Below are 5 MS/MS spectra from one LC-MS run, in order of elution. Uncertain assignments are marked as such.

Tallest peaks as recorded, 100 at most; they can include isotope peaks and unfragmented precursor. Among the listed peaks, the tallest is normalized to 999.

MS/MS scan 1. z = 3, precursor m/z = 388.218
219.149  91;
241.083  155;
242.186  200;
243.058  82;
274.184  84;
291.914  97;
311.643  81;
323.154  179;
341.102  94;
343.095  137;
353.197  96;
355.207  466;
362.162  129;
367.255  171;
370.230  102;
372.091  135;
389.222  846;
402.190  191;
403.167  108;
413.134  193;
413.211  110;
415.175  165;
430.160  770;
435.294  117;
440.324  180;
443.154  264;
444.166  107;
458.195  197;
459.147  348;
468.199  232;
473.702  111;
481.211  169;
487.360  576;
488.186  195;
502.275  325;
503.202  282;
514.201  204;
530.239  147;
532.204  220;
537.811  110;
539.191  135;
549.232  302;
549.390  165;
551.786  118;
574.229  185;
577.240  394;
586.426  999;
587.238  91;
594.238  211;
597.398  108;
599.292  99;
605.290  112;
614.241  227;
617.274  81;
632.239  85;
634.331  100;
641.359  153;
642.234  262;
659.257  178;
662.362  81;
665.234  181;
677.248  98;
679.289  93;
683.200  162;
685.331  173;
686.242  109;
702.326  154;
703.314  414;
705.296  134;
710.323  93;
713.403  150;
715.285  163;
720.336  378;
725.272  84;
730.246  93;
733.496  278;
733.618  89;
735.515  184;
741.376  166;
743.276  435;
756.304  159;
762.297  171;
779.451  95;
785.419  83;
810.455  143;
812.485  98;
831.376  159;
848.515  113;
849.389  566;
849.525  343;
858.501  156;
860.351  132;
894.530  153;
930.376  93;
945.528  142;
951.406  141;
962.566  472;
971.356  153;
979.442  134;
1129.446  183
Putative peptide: AENDFVVLKK, probability 98%
Monoisotopic mass: 1161.6394 Da
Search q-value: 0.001
Peptide ends: one end was not made by the enzyme
Matched peaks:
367.255 y(6)^2+
413.134 b(4)-NH3
430.160 b(4)
440.324 internal VVLK
487.360 y(4)
586.426 y(5)
659.257 b(6)-NH3
733.496 y(6)
848.515 y(7)
945.528 y(8)-NH3
962.566 y(8)

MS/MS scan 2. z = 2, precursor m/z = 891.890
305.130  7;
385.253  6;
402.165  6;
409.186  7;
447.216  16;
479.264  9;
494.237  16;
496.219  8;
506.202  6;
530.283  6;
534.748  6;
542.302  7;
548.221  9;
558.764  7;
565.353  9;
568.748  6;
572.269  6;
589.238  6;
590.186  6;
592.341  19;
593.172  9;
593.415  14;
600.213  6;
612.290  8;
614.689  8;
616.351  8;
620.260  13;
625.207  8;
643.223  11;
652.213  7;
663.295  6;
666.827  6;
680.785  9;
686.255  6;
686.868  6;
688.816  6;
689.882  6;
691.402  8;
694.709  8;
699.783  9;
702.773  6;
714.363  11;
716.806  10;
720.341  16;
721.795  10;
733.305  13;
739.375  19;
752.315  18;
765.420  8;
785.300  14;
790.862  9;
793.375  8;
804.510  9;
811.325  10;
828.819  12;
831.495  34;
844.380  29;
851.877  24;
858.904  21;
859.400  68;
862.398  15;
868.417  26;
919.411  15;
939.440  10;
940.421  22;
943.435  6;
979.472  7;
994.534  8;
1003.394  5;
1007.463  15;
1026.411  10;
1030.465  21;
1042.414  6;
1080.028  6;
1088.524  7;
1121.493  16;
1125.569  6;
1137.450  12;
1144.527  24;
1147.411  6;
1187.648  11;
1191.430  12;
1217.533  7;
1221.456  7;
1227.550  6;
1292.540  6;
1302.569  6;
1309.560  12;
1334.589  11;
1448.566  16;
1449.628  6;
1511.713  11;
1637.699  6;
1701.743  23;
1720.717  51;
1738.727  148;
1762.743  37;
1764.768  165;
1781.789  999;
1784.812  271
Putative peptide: VIEHIM[Oxidation]EDLDTNADK + an aluminium ion in place of three protons (+23.958 Da) (site open), probability 40%
Matched peaks:
447.216 y(4)
592.341 b(5)
663.295 y(6)
739.375 b(6)
752.315 b(13)-H2O^2+
868.417 b(7)
1191.430 y(10)

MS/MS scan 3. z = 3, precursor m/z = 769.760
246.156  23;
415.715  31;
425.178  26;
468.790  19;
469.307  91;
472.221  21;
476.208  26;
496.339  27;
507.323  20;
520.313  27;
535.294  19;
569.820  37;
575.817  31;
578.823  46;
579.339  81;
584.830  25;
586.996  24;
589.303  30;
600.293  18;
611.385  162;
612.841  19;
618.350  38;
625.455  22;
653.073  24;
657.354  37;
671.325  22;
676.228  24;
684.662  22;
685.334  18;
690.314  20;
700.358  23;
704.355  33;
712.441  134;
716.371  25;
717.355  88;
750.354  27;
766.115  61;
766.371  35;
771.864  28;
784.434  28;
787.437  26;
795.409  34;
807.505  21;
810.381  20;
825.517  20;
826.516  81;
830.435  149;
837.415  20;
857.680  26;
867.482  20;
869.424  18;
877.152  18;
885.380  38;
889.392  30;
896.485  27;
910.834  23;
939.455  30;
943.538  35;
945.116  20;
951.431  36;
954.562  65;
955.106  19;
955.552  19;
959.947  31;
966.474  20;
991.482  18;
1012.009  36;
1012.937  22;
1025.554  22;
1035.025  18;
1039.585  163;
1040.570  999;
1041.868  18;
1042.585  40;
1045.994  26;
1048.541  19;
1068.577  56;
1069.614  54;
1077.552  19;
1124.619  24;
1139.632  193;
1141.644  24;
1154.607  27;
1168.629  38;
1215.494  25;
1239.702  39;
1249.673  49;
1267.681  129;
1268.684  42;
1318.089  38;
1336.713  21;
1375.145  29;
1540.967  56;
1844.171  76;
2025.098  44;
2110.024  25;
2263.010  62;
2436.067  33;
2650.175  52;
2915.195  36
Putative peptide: NKIIAATIENAQPILQIDN[Deamidated]AR, probability 95%
Monoisotopic mass: 2306.2594 Da
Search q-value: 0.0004
Matched peaks:
246.156 y(2)
415.715 y(7)^2+
469.307 b(4)
476.208 y(4)
575.817 y(10)-H2O^2+
584.830 y(10)^2+
589.303 y(5)
611.385 b(6)
712.441 b(7)
717.355 y(6)
787.437 b(15)-NH3^2+
807.505 b(8)-H2O
825.517 b(8)
830.435 y(7)
943.538 y(8)
954.562 b(9)
1040.570 y(9)
1139.632 b(11)
1168.629 y(10)
1239.702 a(12)
1249.673 b(12)-H2O
1267.681 b(12)
1268.684 b(12) 13C

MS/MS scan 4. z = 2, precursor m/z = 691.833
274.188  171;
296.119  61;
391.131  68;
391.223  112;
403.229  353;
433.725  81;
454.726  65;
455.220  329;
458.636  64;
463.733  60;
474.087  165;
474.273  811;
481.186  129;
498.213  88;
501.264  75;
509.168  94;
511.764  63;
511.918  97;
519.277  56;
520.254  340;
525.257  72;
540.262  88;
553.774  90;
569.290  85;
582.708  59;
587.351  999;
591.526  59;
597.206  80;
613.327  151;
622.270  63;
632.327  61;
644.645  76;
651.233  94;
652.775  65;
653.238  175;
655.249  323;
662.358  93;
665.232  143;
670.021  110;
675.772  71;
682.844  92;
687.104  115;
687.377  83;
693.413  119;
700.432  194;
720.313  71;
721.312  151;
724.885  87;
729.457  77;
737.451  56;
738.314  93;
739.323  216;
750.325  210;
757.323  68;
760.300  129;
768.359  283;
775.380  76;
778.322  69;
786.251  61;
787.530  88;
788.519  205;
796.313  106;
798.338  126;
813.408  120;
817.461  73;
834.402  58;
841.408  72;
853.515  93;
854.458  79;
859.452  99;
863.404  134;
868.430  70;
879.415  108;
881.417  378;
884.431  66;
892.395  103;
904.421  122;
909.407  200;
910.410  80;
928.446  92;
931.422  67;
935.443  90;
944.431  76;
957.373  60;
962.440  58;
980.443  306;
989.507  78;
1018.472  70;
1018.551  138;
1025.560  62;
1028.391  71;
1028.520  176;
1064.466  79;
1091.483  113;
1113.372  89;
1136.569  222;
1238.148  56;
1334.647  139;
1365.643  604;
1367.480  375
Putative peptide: DLDLDSIIAEVR with an aluminium ion in place of three protons (+23.958 Da); the site is not settled, probability 90%
Matched peaks:
274.188 y(2)
403.229 y(3)
474.273 y(4)
481.186 b(4)
587.351 y(5)
665.232 b(6)-H2O
682.844 p-H2O^2+
700.432 y(6)
778.322 b(7)-H2O
796.313 b(7)
881.417 a(8)
909.407 b(8)
910.410 b(8) 13C
962.440 b(9)-H2O
980.443 b(9)
1091.483 b(10)-H2O

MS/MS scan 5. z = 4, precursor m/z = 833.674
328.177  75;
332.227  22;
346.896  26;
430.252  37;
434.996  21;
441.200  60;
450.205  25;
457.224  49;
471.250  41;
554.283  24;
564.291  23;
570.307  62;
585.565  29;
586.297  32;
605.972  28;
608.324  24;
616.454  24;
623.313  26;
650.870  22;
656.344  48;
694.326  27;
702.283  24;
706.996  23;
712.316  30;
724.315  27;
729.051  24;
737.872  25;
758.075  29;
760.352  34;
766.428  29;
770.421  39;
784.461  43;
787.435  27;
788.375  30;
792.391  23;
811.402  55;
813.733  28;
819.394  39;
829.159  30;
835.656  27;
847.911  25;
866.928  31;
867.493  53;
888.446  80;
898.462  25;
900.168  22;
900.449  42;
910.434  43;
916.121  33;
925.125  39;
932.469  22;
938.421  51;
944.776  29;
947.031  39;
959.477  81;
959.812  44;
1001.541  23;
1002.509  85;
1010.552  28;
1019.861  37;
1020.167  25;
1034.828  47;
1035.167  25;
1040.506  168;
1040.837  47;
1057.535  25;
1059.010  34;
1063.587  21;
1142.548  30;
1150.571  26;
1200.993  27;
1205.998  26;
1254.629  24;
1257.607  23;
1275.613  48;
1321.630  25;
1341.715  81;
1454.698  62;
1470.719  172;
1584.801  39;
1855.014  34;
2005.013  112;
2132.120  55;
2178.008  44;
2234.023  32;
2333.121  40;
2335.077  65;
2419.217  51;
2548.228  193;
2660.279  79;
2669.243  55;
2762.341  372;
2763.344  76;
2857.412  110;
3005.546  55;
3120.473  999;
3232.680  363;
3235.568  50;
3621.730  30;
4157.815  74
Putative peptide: VLDELTLSKTDLEM[Dioxidation]QIESLNEELAYM[Oxidation]KK, probability 40%
Matched peaks:
457.224 b(4)
570.307 b(5)
608.324 b(11)^2+
656.344 y(5)
766.428 b(7)-H2O
792.391 y(13)^2+
829.159 p-H2O^4+
847.911 y(14)-NH3^2+
898.462 y(7)
1040.506 y(26)^3+
1040.837 y(26)^3+ 13C
1059.010 y(17)^2+
1254.629 y(10)
1470.719 y(12)
2333.121 y(19)
2548.228 y(21)
2762.341 y(23)
2763.344 y(23) 13C
2857.412 y(24)-H2O

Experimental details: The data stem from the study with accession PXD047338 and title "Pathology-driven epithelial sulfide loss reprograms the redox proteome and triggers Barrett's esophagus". Species sampled: Homo sapiens. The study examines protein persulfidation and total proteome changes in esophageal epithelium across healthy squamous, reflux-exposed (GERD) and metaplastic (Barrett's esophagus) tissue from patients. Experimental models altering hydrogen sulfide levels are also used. Conditions of this sample: material: esophageal biopsy. The protease used was trypsin. Note that the instrument was timsTOF Pro 2.